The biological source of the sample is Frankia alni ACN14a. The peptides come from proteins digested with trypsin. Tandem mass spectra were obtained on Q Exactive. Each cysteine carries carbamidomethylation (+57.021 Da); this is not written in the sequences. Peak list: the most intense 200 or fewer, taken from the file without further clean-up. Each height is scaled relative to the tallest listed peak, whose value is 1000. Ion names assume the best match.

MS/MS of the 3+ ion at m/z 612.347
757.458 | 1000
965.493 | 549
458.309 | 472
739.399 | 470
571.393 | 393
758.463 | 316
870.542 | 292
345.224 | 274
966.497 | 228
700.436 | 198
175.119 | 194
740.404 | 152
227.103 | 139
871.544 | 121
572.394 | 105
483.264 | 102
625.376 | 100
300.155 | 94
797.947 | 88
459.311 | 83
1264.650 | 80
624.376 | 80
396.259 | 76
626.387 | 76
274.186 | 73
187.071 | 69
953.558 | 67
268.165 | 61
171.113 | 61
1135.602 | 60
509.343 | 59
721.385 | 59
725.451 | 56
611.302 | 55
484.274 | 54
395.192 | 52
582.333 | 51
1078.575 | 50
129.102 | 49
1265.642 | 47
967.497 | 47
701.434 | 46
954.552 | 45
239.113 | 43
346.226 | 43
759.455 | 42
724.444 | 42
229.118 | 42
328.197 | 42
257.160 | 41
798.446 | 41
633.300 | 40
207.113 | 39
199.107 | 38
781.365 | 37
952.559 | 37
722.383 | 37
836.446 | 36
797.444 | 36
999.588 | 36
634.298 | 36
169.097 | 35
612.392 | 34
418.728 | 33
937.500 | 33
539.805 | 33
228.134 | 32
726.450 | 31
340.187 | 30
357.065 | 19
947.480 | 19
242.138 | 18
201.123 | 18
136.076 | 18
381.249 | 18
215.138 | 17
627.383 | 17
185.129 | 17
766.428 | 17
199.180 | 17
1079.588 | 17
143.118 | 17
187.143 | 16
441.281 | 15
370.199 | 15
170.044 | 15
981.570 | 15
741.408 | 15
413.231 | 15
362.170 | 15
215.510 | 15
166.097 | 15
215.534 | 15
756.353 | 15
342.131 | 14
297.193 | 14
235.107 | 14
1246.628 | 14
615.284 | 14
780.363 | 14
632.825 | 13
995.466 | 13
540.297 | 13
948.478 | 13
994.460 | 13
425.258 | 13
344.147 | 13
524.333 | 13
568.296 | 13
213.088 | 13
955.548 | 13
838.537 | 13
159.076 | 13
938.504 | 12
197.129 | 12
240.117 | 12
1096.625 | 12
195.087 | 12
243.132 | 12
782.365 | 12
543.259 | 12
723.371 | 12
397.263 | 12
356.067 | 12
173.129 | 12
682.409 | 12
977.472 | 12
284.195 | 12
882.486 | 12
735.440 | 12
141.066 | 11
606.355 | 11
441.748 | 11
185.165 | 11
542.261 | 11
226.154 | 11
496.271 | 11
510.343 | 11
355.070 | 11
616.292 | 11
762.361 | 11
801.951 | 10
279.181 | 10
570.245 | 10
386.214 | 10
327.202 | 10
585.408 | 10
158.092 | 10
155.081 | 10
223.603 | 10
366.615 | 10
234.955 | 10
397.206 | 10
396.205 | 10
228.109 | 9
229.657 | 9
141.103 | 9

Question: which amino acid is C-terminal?
Arginine [R].

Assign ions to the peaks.
- y1+, 175.119
- y2+, 274.186
- y3+, 345.224
- y4+, 458.309
- y4++, 229.657
- y5+, 571.393
- y6+, 700.436
- y7+, 757.458
- y8+, 870.542
- y9+, 999.588
- y10+, 1096.625
- b2+, 226.154
- b3+, 297.193
- b4+, 396.259
- b5+, 509.343
- b6+, 624.376
- b7+, 739.399
- b7++, 370.199
- b8+, 836.446
- b8++, 418.728
- b9+, 965.493
- b10+, 1078.575
- b11+, 1135.602
- b11++, 568.296
- b12+, 1264.650
- b12++, 632.825
- y1-NH3+, 158.092
- y2-NH3+, 257.160
- y3-NH3+, 328.197
- y4-NH3+, 441.281
- y9-H2O+, 981.570
- b3-H2O+, 279.181
- b7-H2O+, 721.385
- b9-H2O+, 947.480
- b12-H2O+, 1246.628
- a9+, 937.500
- internal PA-CO, 141.103
- internal AV-CO, 143.118
- internal GE-CO, 159.076
- internal PA, 169.097
- internal AV, 171.113
- internal IA, 185.129
- internal GE, 187.071
- internal PE-CO, 199.107
- internal ID-CO, 201.123
- internal DP, 213.088
- internal EL-CO, 215.138
- internal PE, 227.103
- internal ID, 229.118
- internal EL, 243.132
- internal PAV, 268.165
- internal AVI, 284.195
- internal ELG, 300.155
- internal PEL, 340.187
- internal DPE, 342.131
- internal IDD, 344.147
- internal PAVI, 381.249
- internal PELG, 397.206
- internal PAVIDD, 611.302
- y3+ 13C, 346.226
- b4+ 13C, 397.263
- y4+ 13C, 459.311
- b5+ 13C, 510.343
- y5+ 13C, 572.394
- y6+ 13C, 701.434
- b7-H2O+ 13C, 722.383
- b7+ 13C, 740.404
- b7+ 13C2, 741.408
- y7+ 13C, 758.463
- y8+ 13C, 871.544
- a9+ 13C, 938.504
- b9-H2O+ 13C, 948.478
- b9+ 13C, 966.497
- b9+ 13C2, 967.497

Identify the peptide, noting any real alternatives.
1. KPAVIDDPELGEIIAVR [0.99]
Probable co-eluting peptide: HTPPAEFVDLVTVHLR [z=3] - b2+ 239.113, y4+ 524.333, y5+ 625.376, b6+ 633.300, y6+ 724.444, b7+ 780.363, y8+ 952.559, b9+ 994.460